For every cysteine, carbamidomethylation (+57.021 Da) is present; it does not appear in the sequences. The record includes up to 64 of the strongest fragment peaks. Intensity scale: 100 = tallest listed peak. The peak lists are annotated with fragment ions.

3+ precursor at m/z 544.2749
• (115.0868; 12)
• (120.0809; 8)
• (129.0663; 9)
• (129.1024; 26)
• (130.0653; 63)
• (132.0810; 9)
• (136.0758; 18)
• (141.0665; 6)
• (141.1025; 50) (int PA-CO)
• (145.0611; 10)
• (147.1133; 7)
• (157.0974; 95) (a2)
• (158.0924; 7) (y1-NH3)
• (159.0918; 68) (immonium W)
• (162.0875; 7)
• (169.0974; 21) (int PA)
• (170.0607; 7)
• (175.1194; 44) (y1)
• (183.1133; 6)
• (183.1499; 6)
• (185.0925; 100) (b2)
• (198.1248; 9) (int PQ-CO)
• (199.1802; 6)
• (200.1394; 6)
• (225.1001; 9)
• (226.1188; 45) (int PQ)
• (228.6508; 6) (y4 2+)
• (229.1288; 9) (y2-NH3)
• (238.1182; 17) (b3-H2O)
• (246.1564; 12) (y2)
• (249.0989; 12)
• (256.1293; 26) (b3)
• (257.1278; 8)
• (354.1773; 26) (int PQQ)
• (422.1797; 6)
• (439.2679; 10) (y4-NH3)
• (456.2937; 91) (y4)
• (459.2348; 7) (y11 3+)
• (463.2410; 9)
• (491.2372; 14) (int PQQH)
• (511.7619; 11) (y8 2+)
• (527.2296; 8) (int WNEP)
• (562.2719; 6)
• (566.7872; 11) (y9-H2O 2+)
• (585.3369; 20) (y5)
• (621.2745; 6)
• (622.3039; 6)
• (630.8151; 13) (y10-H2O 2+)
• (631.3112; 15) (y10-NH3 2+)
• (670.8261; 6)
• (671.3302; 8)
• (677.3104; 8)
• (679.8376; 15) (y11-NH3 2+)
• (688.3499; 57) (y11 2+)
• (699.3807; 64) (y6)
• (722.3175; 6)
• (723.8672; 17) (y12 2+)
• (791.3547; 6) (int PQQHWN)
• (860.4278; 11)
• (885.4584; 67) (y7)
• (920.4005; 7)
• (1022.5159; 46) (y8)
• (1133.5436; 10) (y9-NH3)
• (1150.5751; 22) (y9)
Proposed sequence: SPAPQQHWNEPLAR
Assignment confidence: 99%
PTMs: none
Elemental formula: C72H107N23O21
Theoretical neutral mass: 1629.8012 Da
Error: +1.0 ppm
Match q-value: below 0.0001
From protein: Translocation protein SEC62 (BN1205_014210, A0A0F7UQZ1)
Measured neutral mass: 1629.803 Da
Stretches of unproven order: S1-P2, P4-Q5, P11-L12

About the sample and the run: Source species: Toxoplasma gondii RH. Conditions of this sample: strain: RH; material: tachyzoites (purified from human foreskin fibroblasts); treatment: biotin 160 µM; time: 18 h; medium: D10 medium on human foreskin fibroblasts; extract: streptavidin pull-down of biotinylated proteins, on-bead trypsin digest. Protein digestion was performed with trypsin. Instrument: Q Exactive.